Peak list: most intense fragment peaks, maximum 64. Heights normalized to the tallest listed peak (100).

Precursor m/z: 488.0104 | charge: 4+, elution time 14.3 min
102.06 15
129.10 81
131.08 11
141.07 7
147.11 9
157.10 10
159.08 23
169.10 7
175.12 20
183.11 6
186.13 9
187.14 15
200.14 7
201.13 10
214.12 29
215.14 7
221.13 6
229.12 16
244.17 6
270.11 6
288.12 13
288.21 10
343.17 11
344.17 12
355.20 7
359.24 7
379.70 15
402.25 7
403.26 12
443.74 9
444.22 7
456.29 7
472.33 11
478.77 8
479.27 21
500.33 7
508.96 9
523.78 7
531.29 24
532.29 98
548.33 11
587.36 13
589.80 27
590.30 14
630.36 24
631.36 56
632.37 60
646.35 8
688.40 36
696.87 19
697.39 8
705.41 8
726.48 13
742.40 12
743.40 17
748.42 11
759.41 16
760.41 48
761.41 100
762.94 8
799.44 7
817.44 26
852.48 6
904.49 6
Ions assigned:
102.06: imm. E
129.10: a(2)
147.11: y(1)
157.10: b(2)
270.11: int. TGE-H2O
288.12: int. TGE
355.20: y(9)+++
444.22: b(5)
500.33: y(4)
523.78: y(9)-NH3++
532.29: y(9)++
589.80: y(10)++
646.35: y(11)++
696.87: y(12)++
852.48: y(7)
ID: GVTGEITIDPNTHNPQKK - 0.99
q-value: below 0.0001
From protein: Extracellular ligand-binding receptor (DEACI_0435, A0A8S0XAH4)
Species: Acididesulfobacillus acetoxydans
Observed mass: 1948.012 Da
Residues the ladder does not order: G1-V2, T3-E5, P10-N11, T12-N14, P15-K17
Another precursor seems to contribute: GGVEVENLR, charge 2, m/z 486.76; its peaks: y(1) 175.12, b(3) 214.12, y(2) 288.21, b(4) 343.17, y(3) 402.25, y(4) 531.29, y(6) 759.41

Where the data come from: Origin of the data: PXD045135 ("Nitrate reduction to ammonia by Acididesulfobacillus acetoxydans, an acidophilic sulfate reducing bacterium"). The analysed material came from Acididesulfobacillus acetoxydans. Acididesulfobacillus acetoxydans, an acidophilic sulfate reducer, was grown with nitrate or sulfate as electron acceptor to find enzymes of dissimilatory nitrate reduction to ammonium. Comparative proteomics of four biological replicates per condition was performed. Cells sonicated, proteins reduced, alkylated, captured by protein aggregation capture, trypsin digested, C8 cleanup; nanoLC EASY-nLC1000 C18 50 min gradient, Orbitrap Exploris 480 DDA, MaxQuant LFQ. The sample: strain: DSM 29876; material: cells; medium: anoxic basal medium with glycerol and yeast extract; time: mid-exponential phase; treatment: sulfate as electron acceptor (20 mM sulfate). The peptides result from digestion with trypsin. Run on Orbitrap Exploris 480, fragmented with HCD.